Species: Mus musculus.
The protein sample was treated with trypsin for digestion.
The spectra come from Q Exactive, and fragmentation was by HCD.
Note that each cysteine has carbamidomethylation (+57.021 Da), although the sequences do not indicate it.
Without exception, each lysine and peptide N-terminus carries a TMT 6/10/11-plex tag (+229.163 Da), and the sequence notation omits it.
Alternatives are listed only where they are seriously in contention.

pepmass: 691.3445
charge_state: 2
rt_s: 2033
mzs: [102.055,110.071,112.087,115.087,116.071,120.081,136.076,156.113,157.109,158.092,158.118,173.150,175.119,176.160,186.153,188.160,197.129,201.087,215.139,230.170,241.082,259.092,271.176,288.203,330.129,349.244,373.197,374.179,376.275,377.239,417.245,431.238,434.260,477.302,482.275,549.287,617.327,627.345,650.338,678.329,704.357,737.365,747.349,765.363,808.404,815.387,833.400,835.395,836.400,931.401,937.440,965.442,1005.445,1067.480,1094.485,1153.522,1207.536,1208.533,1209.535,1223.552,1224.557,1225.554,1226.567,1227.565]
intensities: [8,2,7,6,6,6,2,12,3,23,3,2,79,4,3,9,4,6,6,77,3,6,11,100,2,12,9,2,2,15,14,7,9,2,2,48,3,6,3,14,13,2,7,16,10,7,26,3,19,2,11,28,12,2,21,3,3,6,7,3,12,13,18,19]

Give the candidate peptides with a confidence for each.
FGDESAEEIR, 0.99

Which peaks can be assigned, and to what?
288.20	y2
175.12	y1
230.17	intact tag
549.29	b3
965.44	b7
833.40	y7
158.09	y1-NH3
1094.49	b8
836.40	b6
765.36	b5
377.24	b1
678.33	b4
417.25	y3
704.36	y6
349.24	a1
1005.45	y9
271.18	y2-NH3
808.40	a6
434.26	b2
102.06	imm. E
747.35	b5-H2O
112.09	imm. R-NH3
815.39	y7-H2O
201.09	int AE
259.09	int EE
120.08	imm. F
241.08	int EE-H2O
157.11	y1-H2O
617.33	y5
650.34	a4
330.13	int AEE
931.40	y8-NH3
737.37	a5

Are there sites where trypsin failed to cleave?
Missed cleavages: none.

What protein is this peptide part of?
Protein odr-4 homolog (Odr4, Q4PJX1), residues 356 to 365.

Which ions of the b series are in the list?
b1, b2, b3, b4, b5, b6, b7 and b8.